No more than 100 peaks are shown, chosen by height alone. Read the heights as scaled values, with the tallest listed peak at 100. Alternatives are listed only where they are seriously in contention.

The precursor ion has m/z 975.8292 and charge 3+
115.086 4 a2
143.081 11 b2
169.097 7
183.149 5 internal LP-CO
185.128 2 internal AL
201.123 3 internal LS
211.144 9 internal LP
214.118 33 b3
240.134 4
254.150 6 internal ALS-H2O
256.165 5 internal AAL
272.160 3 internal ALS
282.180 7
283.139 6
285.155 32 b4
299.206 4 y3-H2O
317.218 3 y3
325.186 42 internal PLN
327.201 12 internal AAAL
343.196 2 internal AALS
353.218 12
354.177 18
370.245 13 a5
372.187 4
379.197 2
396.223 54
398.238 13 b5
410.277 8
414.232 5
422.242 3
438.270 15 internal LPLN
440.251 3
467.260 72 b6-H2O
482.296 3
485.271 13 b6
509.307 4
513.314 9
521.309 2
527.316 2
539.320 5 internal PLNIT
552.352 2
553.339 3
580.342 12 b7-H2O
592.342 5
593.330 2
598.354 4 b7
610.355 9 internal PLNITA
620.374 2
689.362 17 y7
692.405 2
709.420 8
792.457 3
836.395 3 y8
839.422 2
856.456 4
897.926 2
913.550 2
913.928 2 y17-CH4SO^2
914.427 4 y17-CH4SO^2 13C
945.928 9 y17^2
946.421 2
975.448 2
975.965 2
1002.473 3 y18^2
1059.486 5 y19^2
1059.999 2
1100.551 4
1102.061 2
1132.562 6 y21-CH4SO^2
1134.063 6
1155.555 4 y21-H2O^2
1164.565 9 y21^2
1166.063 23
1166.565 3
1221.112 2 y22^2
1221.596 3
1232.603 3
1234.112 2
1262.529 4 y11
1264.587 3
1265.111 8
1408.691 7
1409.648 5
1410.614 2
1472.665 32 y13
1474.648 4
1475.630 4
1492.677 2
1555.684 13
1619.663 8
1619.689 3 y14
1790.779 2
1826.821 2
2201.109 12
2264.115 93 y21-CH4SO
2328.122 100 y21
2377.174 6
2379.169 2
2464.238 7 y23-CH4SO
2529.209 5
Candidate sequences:
1. AAAALSLPLNITAVM[Oxidation]PLC[Carbamidomethyl]EHM[Oxidation]PSGMAVK (99%)
PTMs: oxidation on M15, carbamidomethylation on C18 and oxidation on M21
Formula: C126H213N33O38S4
Precursor error: +0.9 ppm
Share of listed intensity explained: 66%
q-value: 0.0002
Protein: Cytosol aminopeptidase (loopin-1, Q7K2S9)
Taxon: Drosophila melanogaster
Precursor neutral mass: 2924.466 Da
Order taken from the database: P8-L9, T12-V14, P16-L17, C18-H20, P22-M25, A26-K28

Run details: Source species: Drosophila melanogaster. The sample: strain: w1118; material: sperm from seminal vesicles; time: 7 days old; medium: cornmeal medium. Digested with trypsin. Instrument of acquisition: Q Exactive.